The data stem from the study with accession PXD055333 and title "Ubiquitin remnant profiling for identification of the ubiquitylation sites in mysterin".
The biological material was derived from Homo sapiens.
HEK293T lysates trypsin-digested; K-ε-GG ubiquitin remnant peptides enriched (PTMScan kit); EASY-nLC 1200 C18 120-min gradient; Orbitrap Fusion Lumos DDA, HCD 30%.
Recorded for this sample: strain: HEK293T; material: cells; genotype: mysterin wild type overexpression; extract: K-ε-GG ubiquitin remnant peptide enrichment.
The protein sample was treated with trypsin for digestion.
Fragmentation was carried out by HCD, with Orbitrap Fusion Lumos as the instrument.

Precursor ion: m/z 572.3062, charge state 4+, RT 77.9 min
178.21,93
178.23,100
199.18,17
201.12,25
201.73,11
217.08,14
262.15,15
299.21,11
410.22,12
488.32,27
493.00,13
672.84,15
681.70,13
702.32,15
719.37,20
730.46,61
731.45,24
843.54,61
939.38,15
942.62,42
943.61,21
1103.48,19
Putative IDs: {"IQSGHSLEGC[Carbamidomethyl]FQVIK[GG]LLSR": 0.90}
Elemental formula: C99H164N30O30S
Bond coverage: 5 of 18
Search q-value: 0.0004
Precursor neutral mass: 2285.196 Da
Ions assigned:
262.15	y2+
488.32	y4+
730.46	y5+
843.54	y6+
942.62	y7+